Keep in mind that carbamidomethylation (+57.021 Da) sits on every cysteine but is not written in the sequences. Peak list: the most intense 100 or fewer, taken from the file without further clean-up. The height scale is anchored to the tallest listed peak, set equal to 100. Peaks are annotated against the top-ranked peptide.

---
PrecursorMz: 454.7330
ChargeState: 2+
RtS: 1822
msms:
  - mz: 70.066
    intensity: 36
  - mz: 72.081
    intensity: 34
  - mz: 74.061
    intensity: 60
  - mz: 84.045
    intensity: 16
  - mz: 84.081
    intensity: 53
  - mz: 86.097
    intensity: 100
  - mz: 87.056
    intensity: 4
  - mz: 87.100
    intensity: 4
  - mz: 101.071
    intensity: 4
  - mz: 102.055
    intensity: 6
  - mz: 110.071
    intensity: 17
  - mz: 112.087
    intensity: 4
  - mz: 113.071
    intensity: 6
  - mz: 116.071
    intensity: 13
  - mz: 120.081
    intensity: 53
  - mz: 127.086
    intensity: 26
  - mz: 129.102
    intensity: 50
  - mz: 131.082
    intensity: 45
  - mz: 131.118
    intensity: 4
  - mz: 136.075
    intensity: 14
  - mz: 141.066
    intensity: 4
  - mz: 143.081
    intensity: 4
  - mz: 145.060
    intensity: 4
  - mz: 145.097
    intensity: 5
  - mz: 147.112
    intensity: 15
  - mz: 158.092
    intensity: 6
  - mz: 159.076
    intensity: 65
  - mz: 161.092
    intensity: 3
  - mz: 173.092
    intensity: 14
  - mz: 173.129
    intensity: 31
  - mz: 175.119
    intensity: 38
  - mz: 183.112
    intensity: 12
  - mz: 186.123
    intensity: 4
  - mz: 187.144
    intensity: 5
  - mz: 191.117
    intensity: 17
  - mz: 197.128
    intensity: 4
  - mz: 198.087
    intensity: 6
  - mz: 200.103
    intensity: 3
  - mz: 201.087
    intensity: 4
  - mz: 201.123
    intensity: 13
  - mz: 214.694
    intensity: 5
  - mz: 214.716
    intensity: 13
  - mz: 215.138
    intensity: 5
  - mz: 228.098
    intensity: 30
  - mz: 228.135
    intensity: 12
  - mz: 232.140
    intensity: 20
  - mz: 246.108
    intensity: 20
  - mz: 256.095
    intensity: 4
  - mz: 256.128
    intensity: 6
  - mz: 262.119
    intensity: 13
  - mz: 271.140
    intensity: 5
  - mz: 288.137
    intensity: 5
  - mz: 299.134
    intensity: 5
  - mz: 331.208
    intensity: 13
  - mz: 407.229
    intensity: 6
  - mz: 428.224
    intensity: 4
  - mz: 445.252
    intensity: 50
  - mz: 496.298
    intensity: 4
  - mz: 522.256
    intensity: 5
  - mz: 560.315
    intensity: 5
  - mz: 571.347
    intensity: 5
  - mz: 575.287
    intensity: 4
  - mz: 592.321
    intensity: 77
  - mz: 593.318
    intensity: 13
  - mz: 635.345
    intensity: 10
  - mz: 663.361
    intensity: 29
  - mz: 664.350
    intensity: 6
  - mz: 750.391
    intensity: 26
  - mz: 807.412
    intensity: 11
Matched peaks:
175.119,y1 +R
232.140,y2 +G
331.208,y3 +V
445.252,y4 +N
592.321,y5 +F
663.361,y6 +A
750.391,y7 +S
807.412,y8 +G
159.076,b2 +TG
246.108,b3 +S
158.092,y1-NH3
428.224,y4-NH3
141.066,b2-H2O
228.098,b3-H2O
299.134,b4-H2O
74.061,a1
131.082,a2
145.060,int(GS)
262.119,int(FN)
271.140,int(NVG)
72.081,immonium V
87.056,immonium N
112.087,immonium R-NH3
120.081,immonium F
Putative peptide: TGSAFNVGR [99%]
Elemental formula: C38H61N13O13
Mass error: +0.3 ppm
Share of listed intensity explained: 51%
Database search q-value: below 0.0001
Precursor neutral mass: 907.451 Da
Stretches of unproven order: none

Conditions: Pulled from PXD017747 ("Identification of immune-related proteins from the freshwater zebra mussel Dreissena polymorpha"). Organism: Dreissena polymorpha. Protease: trypsin. What were the spectra measured on? Q Exactive HF.